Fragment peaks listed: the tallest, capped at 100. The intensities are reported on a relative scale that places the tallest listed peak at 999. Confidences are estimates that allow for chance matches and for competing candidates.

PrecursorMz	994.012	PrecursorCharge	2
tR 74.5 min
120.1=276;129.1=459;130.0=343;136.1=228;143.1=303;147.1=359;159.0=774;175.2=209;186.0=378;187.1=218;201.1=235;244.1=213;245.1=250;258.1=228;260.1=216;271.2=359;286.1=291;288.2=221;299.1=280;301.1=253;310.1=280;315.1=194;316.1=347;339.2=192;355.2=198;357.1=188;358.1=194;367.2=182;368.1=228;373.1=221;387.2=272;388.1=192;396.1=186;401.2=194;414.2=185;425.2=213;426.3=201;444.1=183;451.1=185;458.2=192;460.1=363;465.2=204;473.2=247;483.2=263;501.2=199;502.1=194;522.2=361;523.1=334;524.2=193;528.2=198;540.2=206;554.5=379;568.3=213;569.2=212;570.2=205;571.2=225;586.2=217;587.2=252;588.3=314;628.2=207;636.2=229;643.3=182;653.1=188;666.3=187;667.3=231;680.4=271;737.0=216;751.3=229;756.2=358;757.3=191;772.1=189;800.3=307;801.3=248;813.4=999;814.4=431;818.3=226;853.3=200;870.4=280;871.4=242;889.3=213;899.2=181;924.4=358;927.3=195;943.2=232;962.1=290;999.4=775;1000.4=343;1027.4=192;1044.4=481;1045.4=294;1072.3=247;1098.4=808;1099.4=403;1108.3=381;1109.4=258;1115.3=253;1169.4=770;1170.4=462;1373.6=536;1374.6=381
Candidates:
- GAGIDSLGFAVE[Carbamidomethyl]GPAQAEIK, probability 70%
What each peak is:
ion	m/z
imm F	120.1
b2	129.1
y1	147.1
b3	186.0
y2	260.1
b4	299.1
b5-H2O	396.1
b5	414.2
y4	460.1
a6	473.2
b6-H2O	483.2
b6	501.2
y5-NH3	571.2
a7	586.2
y5	588.3
a8	643.3
b8-H2O	653.1
y7	756.2
y7 isotope	757.3
b9-H2O	800.3
y8	813.4
y8 isotope	814.4
b9	818.3
b10	889.3
y9	999.4
y9 isotope	1000.4
y10	1098.4
y10 isotope	1099.4
y11	1169.4
y11 isotope	1170.4
y13	1373.6
y13 isotope	1374.6

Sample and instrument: The sample comes from Exaiptasia diaphana. Sample details: material: host tissue fraction (symbionts removed). The protease here was trypsin. Note that the data were acquired on Orbitrap Fusion Lumos with HCD fragmentation. MS2 resolution: low (0.5 m/z tolerance).